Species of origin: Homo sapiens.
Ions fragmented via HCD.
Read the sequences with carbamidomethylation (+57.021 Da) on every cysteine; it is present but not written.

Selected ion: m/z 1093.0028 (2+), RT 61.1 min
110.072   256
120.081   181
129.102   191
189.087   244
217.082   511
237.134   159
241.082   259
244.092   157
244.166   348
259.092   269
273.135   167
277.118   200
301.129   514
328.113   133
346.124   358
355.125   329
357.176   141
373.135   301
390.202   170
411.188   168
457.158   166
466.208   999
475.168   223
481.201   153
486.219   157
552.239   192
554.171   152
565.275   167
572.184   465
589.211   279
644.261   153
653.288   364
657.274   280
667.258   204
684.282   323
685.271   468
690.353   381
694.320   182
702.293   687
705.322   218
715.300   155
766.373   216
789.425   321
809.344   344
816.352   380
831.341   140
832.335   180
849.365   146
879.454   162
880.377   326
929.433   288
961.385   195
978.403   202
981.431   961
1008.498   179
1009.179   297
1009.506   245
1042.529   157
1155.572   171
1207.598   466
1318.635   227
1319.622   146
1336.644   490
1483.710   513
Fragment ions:
| m/z | ion |
|---|---|
| 466.21 | y3 |
| 981.43 | y8 |
| 702.29 | b6 |
| 301.13 | internal HY |
| 1483.71 | y12 |
| 217.08 | b2 |
| 1336.64 | y11 |
| 685.27 | b6-NH3 |
| 1207.60 | y10 |
| 572.18 | b5-NH3 |
| 346.12 | b3 |
| 809.34 | y6 |
| 355.13 | internal EEN-H2O |
| 880.38 | y7 |
| 684.28 | b6-H2O |
| 373.14 | internal EEN |
| 589.21 | b5 |
| 259.09 | internal EE |
| 241.08 | internal EE-H2O |
| 110.07 | imm. H |
| 189.09 | a2 |
| 1318.64 | y11-H2O |
| 475.17 | b4 |
| 978.40 | b8 |
| 277.12 | internal FE |
| 961.39 | b8-NH3 |
| 694.32 | y5 |
| 120.08 | imm. F |
| 832.34 | b7-NH3 |
| 390.20 | internal LFE |
| 565.28 | y4 |
| 273.14 | internal HY-CO |
| 457.16 | b4-H2O |
| 237.13 | internal VH |
| 486.22 | internal EENL |
| 244.09 | internal EN |
| 481.20 | internal DEVH |
| 849.37 | b7 |
| 357.18 | internal ENL |
| 328.11 | b3-H2O |
Leading candidate: SEEENLFEIITADEVHYF (99%)
PTMs: none
Monoisotopic mass: 2183.9899 Da
Share of listed intensity explained: 70%
Source protein: Pleckstrin (PLEK, P08567)
Residues: 309-326
Protein's organism: Homo sapiens
Neutral mass: 2183.991 Da
Residues the ladder does not order: S1-E2, H16-F18